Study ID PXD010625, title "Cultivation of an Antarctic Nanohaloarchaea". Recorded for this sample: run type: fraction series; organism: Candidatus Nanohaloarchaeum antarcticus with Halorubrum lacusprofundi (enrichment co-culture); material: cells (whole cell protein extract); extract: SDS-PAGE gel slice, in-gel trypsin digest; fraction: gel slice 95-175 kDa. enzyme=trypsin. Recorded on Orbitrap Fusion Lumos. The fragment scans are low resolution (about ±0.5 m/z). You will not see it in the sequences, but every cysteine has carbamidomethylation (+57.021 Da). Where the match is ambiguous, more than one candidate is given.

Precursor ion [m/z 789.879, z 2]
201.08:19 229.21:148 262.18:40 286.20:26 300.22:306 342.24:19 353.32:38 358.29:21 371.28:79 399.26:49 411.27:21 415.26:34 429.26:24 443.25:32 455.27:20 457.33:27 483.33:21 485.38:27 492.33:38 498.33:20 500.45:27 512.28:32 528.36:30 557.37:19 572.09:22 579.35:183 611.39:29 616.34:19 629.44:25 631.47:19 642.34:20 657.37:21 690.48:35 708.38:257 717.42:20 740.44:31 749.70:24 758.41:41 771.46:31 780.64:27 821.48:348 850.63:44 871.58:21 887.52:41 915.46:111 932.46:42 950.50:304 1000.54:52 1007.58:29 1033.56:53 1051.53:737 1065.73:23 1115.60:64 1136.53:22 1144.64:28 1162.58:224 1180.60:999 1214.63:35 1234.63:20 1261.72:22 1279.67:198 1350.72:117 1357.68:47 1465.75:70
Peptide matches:
  LDAVETEIESTESR [0.99]
Formula: C64H107N17O29 | Theoretical neutral mass: 1577.7421 Da | Explained intensity: 81% | Bond coverage: 11 of 13 | Precursor neutral mass: 1577.743 Da | Order not shown by the fragments: T11-E12, S13-R14
Fragment annotation: 262.18: y2, 492.33: y4, 579.35: y5, 708.38: y6, 821.48: y7, 411.27: y7^2, 950.50: y8, 1051.53: y9, 1180.60: y10, 1279.67: y11, 1350.72: y12, 1465.75: y13, 229.21: b2, 300.22: b3, 399.26: b4, 528.36: b5, 629.44: b6, 758.41: b7, 871.58: b8, 1000.54: b9, 932.46: y8-H2O, 1033.56: y9-H2O, 1162.58: y10-H2O, 1261.72: y11-H2O, 611.39: b6-H2O, 740.44: b7-H2O, 371.28: a4, 500.45: a5